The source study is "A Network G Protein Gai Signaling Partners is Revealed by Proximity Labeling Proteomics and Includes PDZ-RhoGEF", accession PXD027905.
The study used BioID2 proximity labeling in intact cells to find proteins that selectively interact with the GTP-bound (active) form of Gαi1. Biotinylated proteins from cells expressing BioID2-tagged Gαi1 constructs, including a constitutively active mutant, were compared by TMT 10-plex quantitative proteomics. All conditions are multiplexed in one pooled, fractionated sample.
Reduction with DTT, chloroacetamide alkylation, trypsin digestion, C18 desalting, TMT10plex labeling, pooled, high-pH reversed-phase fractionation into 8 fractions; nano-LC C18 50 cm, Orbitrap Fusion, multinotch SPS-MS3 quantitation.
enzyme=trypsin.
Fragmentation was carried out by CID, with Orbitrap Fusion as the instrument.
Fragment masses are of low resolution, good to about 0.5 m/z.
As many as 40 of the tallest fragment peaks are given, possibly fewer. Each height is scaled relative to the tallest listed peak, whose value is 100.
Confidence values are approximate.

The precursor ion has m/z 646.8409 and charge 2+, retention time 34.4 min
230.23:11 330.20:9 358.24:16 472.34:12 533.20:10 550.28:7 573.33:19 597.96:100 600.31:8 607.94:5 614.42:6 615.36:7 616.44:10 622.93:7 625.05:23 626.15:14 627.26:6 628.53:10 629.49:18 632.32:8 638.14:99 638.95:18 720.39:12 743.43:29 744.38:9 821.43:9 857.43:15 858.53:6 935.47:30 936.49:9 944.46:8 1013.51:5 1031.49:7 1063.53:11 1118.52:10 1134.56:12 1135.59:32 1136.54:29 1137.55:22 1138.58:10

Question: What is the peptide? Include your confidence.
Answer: (tmt)-QNTAVNSSSR (prob. 99%)

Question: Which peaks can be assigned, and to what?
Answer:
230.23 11 unassigned
330.20 9 a1
358.24 16 b1
472.34 12 b2
533.20 10 y5-NH3
550.28 7 y5
573.33 19 b3
597.96 100 unassigned
600.31 8 unassigned
607.94 5 unassigned
614.42 6 unassigned
615.36 7 unassigned
616.44 10 a4
622.93 7 unassigned
625.05 23 unassigned
626.15 14 unassigned
627.26 6 unassigned
628.53 10 unassigned
629.49 18 unassigned
632.32 8 y6-NH3
638.14 99 precursor-H2O^2+
638.95 18 unassigned
720.39 12 y7
743.43 29 b5
744.38 9 b5 iso1
821.43 9 y8
857.43 15 b6
858.53 6 b6 iso1
935.47 30 y9
936.49 9 y9 iso1
944.46 8 b7
1013.51 5 b8-H2O
1031.49 7 b8
1063.53 11 unassigned
1118.52 10 b9
1134.56 12 unassigned
1135.59 32 unassigned
1136.54 29 unassigned
1137.55 22 unassigned
1138.58 10 unassigned

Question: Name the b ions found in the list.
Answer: b1, b2, b3, b5, b6, b7, b8 and b9.

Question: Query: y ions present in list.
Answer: y5, y7, y8 and y9.

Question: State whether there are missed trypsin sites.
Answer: Missed cleavages: none.